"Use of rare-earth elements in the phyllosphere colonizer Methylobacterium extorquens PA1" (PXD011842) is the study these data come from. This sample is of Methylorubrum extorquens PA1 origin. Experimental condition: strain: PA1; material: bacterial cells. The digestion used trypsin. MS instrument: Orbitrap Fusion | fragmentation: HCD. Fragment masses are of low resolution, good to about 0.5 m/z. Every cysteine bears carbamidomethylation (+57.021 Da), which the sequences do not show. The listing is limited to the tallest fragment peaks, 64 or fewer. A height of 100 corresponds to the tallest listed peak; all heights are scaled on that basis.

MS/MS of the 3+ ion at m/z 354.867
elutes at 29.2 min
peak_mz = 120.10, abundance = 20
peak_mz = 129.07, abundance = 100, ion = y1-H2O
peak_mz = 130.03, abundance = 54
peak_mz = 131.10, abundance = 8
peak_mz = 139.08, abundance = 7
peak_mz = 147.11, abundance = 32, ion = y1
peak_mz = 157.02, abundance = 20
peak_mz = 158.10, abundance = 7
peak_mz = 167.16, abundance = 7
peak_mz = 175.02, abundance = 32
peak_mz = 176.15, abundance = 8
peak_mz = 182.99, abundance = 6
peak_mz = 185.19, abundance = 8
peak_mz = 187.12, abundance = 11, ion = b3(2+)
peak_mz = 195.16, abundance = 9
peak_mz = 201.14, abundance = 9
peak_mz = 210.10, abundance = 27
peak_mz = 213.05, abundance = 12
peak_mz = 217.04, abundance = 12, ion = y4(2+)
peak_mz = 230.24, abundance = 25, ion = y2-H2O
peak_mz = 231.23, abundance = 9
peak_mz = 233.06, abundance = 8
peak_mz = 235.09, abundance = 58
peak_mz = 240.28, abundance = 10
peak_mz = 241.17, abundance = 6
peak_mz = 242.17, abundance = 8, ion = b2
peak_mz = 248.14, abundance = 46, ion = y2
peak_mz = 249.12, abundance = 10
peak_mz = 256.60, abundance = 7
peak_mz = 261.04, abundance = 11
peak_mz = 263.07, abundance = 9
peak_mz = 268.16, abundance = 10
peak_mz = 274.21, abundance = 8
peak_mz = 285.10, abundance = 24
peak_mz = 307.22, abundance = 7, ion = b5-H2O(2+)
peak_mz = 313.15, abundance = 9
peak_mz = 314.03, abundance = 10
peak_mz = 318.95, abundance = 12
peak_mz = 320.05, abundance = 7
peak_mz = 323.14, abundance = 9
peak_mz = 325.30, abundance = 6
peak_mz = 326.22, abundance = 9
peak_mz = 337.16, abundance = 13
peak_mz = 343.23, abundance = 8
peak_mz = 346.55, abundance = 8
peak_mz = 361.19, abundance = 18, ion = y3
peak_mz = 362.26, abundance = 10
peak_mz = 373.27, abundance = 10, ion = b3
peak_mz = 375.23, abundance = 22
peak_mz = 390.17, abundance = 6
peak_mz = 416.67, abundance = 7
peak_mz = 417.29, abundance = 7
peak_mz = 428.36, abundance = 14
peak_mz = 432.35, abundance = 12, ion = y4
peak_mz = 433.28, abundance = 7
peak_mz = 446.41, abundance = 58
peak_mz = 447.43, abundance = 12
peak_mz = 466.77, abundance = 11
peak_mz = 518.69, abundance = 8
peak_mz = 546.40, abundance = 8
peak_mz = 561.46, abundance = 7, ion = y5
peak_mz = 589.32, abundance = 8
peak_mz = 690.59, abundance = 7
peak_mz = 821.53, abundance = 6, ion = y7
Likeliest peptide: LKMEEALTK, confident, 99%
PTMs: none
Formula: C46H83N11O15S
Calculated mass: 1061.5791 Da
Explained intensity: 30%
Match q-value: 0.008
Precursor neutral mass: 1061.579 Da
Residues whose order the peaks leave open: L1-K2